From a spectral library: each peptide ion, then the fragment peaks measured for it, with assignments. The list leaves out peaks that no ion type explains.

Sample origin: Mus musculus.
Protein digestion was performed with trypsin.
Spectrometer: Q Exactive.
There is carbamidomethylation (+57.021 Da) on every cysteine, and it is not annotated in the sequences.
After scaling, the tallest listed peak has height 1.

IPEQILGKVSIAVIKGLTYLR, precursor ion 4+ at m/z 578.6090
101.071|0.13(Imm-Q) 102.055|0.09(Imm-E) 136.076|0.14(Imm-Y)
143.118|0.12(int LG-CO) 171.112|0.10(int LG) 173.129|0.18(int SI-CO)
175.119|0.31(y1) 183.148|0.08(a2) 185.128|0.05(int IA)
186.124|0.28(int GK) 199.108|0.27(int PE-CO) 201.123|0.13(int SI)
214.154|0.11(int QI-CO) 227.103|0.33(int PE) 240.097|0.09(int EQ-H2O)
242.150|0.03(int QI) 242.186|0.06(int IK) 258.107|0.14(int EQ)
272.159|0.18(int SIA) 284.196|0.05(int ILG) 299.207|0.04(int LGK)
355.161|0.53(int PEQ) 371.228|0.10(int VSIA) 398.274|0.04(int LGKV)
425.760|0.13(y7(2+)) 440.250|0.13(a4) 451.271|0.07(y3)
468.245|0.27(b4) 552.314|0.17(y4) 567.354|0.05(y10(2+))
581.330|0.20(b5) 665.403|0.08(y5) 667.411|0.14(y12(2+))
722.419|1.00(y6) 809.500|0.10(y15(2+)) 833.486|0.04(y7-NH3)
850.515|0.55(y7) 866.044|0.05(y16(2+)) 963.600|0.40(y8)
1062.657|0.15(y9) 1133.700|0.22(y10) 1333.809|0.14(y12)
1432.868|0.04(y13)
Certainty: 0.99

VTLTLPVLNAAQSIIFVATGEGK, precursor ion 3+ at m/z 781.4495
101.071|0.23(Imm-Q) 120.081|0.77(Imm-F) 129.102|0.22(y1-H2O)
169.133|0.47(int PV-CO) 173.128|0.49(a2) 183.113|0.18(b2-H2O)
186.124|0.22(y2-H2O) 187.144|0.23(int TL-CO) 197.129|0.90(int PV)
201.123|0.67(b2) 204.134|0.95(y2) 215.139|0.31(int TL)
296.196|0.70(b3-H2O) 310.212|0.19(int LPV) 314.208|0.19(b3)
315.166|0.15(y3-H2O) 333.177|0.25(y3) 390.196|0.57(y4)
397.245|0.83(b4-H2O) 411.258|0.27(int TLPV) 415.259|0.18(b4)
424.255|0.29(int PVLN) 491.245|1.00(y5) 495.291|0.22(int PVLNA)
510.324|0.17(b5-H2O) 544.267|0.16(y6-H2O) 562.283|0.86(y6)
566.331|0.19(int PVLNAA) 661.349|0.63(y7) 808.424|0.93(y8)
921.498|0.78(y9) 1121.602|0.24(y11)
Certainty: 0.99

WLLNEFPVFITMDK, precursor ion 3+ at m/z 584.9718
102.055|0.03(Imm-E) 120.081|1.00(Imm-F) 129.102|0.10(y1-H2O)
130.086|0.03(y1-NH3) 147.113|0.10(y1) 159.091|0.12(Imm-W)
169.133|0.12(int PV-CO) 197.128|0.12(int PV) 200.140|0.02(int LN-CO)
215.139|0.02(int IT) 228.134|0.04(int LN) 233.165|0.04(int FI-CO)
244.092|0.03(int NE) 244.129|0.03(y2-H2O) 261.159|0.07(int FI)
262.140|0.14(y2) 272.176|0.09(a2) 300.170|0.05(b2)
344.196|0.08(int FPV) 357.174|0.03(int LNE) 393.178|0.05(y3)
494.224|0.15(y4) 527.297|0.02(b4) 607.309|0.03(y5)
656.336|0.03(b5) 754.380|0.14(y6) 853.442|0.02(y7)
Certainty: 0.99